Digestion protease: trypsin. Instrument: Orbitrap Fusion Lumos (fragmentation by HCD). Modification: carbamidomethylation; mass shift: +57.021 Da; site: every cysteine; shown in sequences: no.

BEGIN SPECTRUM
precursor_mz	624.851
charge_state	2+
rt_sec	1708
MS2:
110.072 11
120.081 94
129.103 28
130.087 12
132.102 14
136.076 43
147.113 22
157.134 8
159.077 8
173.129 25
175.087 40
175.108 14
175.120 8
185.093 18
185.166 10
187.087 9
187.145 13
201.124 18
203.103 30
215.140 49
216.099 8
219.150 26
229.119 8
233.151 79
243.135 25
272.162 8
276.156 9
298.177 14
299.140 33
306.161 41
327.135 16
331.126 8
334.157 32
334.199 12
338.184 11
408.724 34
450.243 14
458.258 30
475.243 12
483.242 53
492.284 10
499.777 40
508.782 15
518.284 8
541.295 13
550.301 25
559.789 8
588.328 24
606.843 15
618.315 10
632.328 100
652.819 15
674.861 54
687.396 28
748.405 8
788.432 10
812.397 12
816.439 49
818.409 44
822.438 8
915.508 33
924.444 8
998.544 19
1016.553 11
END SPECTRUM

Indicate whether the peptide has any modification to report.
No modification to report.

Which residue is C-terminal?
L/I, leucine or isoleucine.

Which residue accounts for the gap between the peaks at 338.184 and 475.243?
The residue mass of histidine (H) is 137.059, which matches the gap of 137.059.

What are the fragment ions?
* 233.15 = y2
* 816.44 = b7
* 215.14 = y2-H2O
* 499.78 = b9-H2O++
* 408.72 = b7++
* 915.51 = b8
* 458.26 = b8++
* 687.40 = b6
* 550.30 = b10-H2O++
* 173.13 = a2
* 588.33 = b5
* 998.54 = b9-H2O
* 201.12 = b2
* 508.78 = b9++
* 132.10 = y1
* 475.24 = b4
* 334.20 = y3
* 338.18 = b3
* 110.07 = Imm-H
* 1016.55 = b9

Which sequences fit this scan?
TVHHLVEVTTL, very high